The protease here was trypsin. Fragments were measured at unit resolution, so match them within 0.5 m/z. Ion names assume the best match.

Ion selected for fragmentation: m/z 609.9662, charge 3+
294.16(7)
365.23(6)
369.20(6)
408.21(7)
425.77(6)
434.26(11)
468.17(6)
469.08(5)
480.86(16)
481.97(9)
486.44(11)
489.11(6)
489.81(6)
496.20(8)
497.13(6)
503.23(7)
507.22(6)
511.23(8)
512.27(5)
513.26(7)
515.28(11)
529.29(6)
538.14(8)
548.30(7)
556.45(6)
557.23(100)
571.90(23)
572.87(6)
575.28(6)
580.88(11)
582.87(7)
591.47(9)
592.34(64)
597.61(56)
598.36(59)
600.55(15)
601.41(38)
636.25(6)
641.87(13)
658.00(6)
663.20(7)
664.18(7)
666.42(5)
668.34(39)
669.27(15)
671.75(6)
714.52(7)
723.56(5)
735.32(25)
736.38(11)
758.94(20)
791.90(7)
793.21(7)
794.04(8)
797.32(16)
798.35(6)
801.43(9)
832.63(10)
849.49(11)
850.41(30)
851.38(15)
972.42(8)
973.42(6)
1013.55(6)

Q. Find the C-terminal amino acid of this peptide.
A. It is lysine (K).

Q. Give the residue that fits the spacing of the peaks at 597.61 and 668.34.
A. Subtraction gives 70.73, which matches the residue mass of alanine (A) (71.04).

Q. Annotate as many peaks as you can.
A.
* 294.16 = y(2)+
* 365.23 = y(3)+
* 480.86 = y(8)++
* 486.44 = b(4)+
* 496.20 = y(4)+
* 538.14 = y(9)++
* 571.90 = b(10)-H2O++
* 580.88 = b(10)++
* 597.61 = y(5)+
* 668.34 = y(6)+
* 669.27 = y(6)+ M+1
* 758.94 = b(14)-H2O++
* 797.32 = y(7)+
* 798.35 = y(7)+ M+1
* 832.63 = b(15)-H2O++
* 850.41 = y(15)++ or b(8)-H2O+

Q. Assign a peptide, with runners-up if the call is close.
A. ELDKPAVDYEATMAFK [99%]